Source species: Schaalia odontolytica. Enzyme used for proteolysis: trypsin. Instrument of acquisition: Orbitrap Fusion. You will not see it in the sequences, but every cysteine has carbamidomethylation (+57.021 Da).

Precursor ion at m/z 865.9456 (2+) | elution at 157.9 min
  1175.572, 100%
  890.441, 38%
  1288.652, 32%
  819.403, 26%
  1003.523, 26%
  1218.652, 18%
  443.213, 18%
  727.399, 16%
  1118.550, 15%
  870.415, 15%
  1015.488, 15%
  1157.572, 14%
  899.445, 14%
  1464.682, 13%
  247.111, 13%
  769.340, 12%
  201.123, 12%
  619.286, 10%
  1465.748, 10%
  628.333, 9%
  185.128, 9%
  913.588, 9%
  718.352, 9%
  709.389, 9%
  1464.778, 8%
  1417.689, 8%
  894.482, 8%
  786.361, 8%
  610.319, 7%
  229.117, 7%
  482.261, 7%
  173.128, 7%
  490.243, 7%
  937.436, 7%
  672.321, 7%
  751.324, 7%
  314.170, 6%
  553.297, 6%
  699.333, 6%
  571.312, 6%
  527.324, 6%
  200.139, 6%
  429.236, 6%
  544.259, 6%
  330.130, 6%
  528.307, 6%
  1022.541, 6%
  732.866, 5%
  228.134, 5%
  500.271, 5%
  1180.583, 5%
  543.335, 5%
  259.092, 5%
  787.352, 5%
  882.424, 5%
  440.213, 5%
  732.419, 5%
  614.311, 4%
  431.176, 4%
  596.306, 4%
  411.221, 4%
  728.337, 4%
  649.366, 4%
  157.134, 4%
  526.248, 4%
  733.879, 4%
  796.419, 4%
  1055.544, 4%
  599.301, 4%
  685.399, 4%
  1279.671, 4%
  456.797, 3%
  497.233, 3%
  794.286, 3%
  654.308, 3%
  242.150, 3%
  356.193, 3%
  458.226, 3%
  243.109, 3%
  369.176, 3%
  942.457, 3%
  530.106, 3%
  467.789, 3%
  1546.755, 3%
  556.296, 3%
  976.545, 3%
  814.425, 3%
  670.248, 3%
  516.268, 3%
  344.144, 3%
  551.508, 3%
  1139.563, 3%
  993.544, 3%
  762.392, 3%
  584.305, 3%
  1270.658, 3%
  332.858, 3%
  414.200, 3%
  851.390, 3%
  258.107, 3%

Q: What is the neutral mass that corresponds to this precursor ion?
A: It is 1729.877 Da, since (m/z − 1.00728) × 2 gives that value.

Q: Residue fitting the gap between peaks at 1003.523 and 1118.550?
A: gap=115.027; residue=aspartate (D); residue mass=115.027

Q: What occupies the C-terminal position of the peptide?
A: Arginine, written R.

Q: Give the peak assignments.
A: y4 at 490.243 | y5 +E at 619.286 | y6 +V at 718.352 | y7 +T at 819.403 | y8 +A at 890.441 | y9 +L at 1003.523 | y10 +D at 1118.550 | y11 +G at 1175.572 | y12 +I at 1288.652 | y13 +E at 1417.689 | b2 +LA at 185.128 | b3 +E at 314.170 | b4 +E at 443.213 | b5 +I at 556.296 | b7 +GD at 728.337 | a2 at 157.134 | internal TV-CO at 173.128 | internal TV at 201.123 | internal DL at 229.117 | internal EE at 259.092 | internal AEE at 330.130

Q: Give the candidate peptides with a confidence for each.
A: LAEEIGDLATVESMPR
Assignment confidence: 0.90

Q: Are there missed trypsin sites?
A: No.

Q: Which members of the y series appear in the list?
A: y4, y5, y6, y7, y8, y9, y10, y11, y12 and y13.

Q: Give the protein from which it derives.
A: Translation initiation factor IF-3 (infC, A0A2I1I075), residues 148 to 163.

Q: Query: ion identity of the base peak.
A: The signal at m/z 1175.572 corresponds to y11, namely the last 11 residues (GDLATVESMPR), charge 1+.